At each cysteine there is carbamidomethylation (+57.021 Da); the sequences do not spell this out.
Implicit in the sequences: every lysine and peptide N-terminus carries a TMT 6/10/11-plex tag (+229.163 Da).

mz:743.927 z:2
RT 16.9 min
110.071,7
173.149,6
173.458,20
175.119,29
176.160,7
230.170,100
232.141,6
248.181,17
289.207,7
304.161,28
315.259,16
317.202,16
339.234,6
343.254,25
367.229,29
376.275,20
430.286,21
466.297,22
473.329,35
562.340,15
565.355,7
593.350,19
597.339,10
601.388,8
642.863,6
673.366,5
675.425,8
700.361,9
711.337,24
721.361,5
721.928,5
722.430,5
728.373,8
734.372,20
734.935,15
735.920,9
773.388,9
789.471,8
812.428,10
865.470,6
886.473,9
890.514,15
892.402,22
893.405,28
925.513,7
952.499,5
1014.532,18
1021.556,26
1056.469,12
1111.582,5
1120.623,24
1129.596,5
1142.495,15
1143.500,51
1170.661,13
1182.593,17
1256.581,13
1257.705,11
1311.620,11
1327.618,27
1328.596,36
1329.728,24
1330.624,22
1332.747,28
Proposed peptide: HVMTNLGEK (prob. 0.99)
PTMs: only the fixed ones | Formula: C59[13C]8H113N15[15N]2O18S | Bonds covered: 7 of 8 | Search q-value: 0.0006 | Protein's organism: Homo sapiens | Order not fixed by the main ion series: G7-E8
Peak identities: 110.071 imm. H, 230.170 whole tag, 339.234 a1, 367.229 b1, 376.275 y1, 466.297 b2, 562.340 y3, 597.339 b3, 675.425 y4, 789.471 y5, 812.428 b5, 890.514 y6, 925.513 b6, 1021.556 y7, 1111.582 b8, 1120.623 y8

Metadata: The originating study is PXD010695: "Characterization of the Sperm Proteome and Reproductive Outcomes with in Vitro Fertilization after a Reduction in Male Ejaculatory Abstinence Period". In terms of species, the sample is from Homo sapiens. Sample details: material: sperm from semen; clinical group: normal. Cleavage enzyme: trypsin. The instrument in this experiment was Orbitrap Fusion; ions were fragmented by HCD.